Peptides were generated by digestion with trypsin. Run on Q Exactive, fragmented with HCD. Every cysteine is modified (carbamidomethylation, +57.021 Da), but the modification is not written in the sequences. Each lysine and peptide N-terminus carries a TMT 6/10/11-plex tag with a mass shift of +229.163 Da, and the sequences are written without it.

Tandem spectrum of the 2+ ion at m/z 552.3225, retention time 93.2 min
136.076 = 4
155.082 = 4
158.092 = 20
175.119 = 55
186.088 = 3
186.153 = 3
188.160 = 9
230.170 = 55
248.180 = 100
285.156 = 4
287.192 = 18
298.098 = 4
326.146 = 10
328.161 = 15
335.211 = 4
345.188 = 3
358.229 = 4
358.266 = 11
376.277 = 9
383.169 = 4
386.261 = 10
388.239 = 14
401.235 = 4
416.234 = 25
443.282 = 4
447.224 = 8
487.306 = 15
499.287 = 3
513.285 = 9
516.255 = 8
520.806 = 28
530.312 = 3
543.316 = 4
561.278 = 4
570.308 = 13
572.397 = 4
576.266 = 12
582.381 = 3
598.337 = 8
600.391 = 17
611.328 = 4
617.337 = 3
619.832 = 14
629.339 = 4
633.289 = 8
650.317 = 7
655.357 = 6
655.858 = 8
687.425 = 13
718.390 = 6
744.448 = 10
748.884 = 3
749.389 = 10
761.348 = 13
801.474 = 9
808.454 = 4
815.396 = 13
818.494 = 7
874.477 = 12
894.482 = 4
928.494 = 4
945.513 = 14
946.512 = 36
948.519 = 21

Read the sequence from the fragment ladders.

The precursor m/z of 552.3225 at charge 2+ translates to a neutral mass of 1102.630 Da.

y-ion series, C-terminus onward, starting at 19.018 (water plus a proton):
y1 175.119: +156.101 = R
y(n) 617.337: +442.218 = a gap, not read here
y(n) 718.390: +101.053 = T
The gap from the last y ion to the whole peptide (MH+) is 385.25, which corresponds to a gap, perhaps R, or G + V, after taking off the terminal +229.16

b ladder (N-terminus first), start = proton (1.007):
b1 287.192: +286.185 = G with the terminal +229.16
b2 386.261: +99.069 = V
b3 487.306: +101.045 = T
b4 600.391: +113.085 = L/I
b5 687.425: +87.034 = S
b6 744.448: +57.023 = G
b7 801.474: +57.026 = G
What is left from the last b ion to MH+ less water: 284.15 = a gap, perhaps Q + R

The complement of y 175.119 lies 128.05 from b 801.474: Q

The matched sequence, GVTLSGGQR, has a theoretical mass of 1102.630 Da. Caveat: nothing in these steps tells L from I.

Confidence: almost certain
Marked peaks:
  158.092 y_1-NH3
  175.119 y_1
  230.170 whole tag
  287.192 b_1
  358.266 a_2
  386.261 b_2
  487.306 b_3
  543.316 precursor-H2O^2
  572.397 a_4
  582.381 b_4-H2O
  600.391 b_4
  617.337 y_6
  687.425 b_5
  718.390 y_7
  744.448 b_6
  801.474 b_7